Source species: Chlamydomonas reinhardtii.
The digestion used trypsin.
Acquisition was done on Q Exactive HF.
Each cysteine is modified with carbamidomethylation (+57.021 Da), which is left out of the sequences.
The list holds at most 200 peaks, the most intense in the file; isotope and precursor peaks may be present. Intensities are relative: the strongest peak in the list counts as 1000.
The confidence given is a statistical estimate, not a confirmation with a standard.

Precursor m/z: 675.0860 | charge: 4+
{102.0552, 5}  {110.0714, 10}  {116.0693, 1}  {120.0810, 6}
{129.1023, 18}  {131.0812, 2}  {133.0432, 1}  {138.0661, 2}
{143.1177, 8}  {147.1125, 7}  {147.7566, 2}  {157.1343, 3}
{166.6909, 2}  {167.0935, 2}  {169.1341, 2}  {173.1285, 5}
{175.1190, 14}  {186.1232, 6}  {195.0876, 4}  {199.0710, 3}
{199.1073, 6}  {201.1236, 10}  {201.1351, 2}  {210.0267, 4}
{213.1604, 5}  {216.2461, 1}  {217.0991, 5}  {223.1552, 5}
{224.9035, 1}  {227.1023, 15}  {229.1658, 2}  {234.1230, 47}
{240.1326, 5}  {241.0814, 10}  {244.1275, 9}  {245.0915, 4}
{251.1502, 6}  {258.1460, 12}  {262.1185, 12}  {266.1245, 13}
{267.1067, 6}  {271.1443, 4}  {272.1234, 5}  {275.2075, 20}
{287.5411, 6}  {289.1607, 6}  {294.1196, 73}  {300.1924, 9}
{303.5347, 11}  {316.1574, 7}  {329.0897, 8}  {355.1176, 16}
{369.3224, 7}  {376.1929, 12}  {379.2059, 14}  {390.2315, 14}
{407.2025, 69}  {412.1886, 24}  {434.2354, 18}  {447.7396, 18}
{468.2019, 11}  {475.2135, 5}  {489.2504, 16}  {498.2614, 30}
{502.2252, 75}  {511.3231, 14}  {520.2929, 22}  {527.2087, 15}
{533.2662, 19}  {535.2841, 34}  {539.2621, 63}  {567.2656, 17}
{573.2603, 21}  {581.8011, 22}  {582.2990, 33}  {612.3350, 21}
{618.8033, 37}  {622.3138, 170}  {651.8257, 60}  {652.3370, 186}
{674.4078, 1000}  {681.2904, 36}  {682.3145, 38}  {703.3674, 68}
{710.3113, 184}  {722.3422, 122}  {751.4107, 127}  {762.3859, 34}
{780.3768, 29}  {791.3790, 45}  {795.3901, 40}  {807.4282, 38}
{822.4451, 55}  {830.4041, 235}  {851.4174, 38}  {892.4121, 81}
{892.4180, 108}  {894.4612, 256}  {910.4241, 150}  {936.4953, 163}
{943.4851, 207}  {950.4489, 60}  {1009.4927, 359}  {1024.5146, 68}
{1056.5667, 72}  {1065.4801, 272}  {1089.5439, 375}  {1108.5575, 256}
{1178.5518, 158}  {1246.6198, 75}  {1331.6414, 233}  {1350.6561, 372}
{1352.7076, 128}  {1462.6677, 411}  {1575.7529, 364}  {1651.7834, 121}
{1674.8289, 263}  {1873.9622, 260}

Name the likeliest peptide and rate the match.
(+42.01)-SEGKEHLSIVICGHVDSGKSTTTGR
Reliability: 99%
Lower-ranked matches: nothing close

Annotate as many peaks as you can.
1462.6677 = y14 | 1575.7529 = y15 | 1009.4927 = y10 | 1674.8289 = y16 | 894.4612 = y9 | 1108.5575 = y11 | 710.3113 = b6 | 622.3138 = y6 | 910.4241 = b8 | 892.4180 = b8-H2O | 651.8257 = y13^2+ | 795.3901 = b14^2+ | 807.4282 = y8 | 682.3145 = a6 | 535.2841 = y5 | 434.2354 = y4 | 447.7396 = y9^2+ | 355.1176 = int(CGH) | 175.1190 = y1 | 468.2019 = int(ICGH) | 110.0714 = H immonium | 241.0814 = b2-H2O | 300.1924 = int(SIV) | 316.1574 = y3-NH3 | 102.0552 = a1 | 133.0432 = C(cam) immonium